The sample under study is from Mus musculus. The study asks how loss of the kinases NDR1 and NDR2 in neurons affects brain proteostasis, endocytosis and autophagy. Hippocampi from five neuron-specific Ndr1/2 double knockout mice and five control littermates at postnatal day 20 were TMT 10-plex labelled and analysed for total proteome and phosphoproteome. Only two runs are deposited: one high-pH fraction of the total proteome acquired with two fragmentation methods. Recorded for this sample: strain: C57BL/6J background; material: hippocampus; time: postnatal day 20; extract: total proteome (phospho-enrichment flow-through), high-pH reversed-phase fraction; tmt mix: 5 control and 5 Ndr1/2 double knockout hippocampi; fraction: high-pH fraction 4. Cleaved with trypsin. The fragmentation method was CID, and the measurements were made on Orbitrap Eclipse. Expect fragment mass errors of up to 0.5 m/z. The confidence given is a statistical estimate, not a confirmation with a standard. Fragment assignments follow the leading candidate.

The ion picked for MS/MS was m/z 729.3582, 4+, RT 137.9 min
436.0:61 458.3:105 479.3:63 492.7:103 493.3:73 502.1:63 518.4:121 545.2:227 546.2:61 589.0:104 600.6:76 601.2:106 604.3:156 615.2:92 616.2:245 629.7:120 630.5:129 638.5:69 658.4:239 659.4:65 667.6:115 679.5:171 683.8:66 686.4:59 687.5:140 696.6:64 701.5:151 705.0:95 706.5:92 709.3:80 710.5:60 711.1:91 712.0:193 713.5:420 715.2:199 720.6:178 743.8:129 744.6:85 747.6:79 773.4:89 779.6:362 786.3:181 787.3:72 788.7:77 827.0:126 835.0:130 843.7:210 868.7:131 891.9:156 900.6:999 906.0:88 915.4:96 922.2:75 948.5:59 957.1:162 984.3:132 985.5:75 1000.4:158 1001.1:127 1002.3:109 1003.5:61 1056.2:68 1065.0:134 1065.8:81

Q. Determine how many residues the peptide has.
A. The peptide is 23 residues long.

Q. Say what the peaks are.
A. 436.0 (y3 +M(ox)NR), 687.5 (y11(2+)), 743.8 (y12(2+) +L), 779.6 (y13(2+) +A), 900.6 (y15(2+) +NQ), 957.1 (y16(2+) +I), 1000.4 (y17(2+) +S), 1065.0 (y18(2+) +E), 545.2 (b3 +(tmt)-LSD), 658.4 (b4 +L), 786.3 (b5 +Q), 915.4 (b6 +E), 984.3 (b7-H2O), 546.2 (b3 M+1), 659.4 (b4 M+1), 787.3 (b5 M+1)

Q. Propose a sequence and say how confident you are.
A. (tmt)-LSDLQESINQALDHVRDAEDM(ox)NR
How sure: firm